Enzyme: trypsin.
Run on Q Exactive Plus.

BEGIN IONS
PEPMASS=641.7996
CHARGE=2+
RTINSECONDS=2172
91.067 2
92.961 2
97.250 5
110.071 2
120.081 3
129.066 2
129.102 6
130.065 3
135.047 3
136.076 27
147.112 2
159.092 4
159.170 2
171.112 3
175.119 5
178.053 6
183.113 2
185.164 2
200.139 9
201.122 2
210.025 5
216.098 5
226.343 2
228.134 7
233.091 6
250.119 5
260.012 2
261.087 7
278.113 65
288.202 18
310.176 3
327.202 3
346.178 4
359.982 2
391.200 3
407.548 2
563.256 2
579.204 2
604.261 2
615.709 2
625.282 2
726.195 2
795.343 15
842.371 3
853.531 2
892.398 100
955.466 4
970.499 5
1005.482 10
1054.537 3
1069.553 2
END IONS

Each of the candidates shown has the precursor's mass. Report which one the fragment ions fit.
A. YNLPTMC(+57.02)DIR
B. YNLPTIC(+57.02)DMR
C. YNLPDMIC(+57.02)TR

A fits best.

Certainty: 0.99
Marked peaks: 136.08 = imm Y, 175.12 = y1, 200.14 = int. NL-CO, 228.13 = int. NL, 250.12 = a2, 261.09 = b2-NH3, 278.11 = b2, 288.20 = y2, 391.20 = b3, 563.26 = y4, 795.34 = y6, 892.40 = y7, 1005.48 = y8